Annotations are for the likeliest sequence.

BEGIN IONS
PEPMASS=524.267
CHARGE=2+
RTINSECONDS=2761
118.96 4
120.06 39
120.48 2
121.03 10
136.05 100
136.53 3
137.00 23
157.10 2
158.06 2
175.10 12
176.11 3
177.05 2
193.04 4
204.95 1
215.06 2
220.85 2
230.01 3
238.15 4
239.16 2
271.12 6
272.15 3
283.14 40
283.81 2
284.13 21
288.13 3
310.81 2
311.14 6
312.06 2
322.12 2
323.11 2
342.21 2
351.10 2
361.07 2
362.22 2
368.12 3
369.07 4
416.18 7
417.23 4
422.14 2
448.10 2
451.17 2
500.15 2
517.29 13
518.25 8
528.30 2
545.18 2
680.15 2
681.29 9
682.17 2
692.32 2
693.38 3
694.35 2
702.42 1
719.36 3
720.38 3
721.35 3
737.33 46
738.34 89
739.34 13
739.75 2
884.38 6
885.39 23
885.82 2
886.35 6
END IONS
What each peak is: 737.33 is y7, 283.14 is a2, 120.06 is imm. F, 517.29 is y5, 175.10 is y1, 416.18 is y4, 884.38 is y8, 271.12 is y2-NH3, 311.14 is b2, 369.07 is y7++, 720.38 is y7-NH3, 719.36 is y7-H2O, 368.12 is b3, 288.13 is y2, 342.21 is y3-NH3
Peptide: YFGYTGALR - high, 99%
Measured neutral mass: 1046.519 Da
Stretches of unproven order: G6-A7

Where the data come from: Cleavage enzyme: trypsin. Fragmentation used: HCD. Fragments were measured at unit resolution, so match them within 0.5 m/z.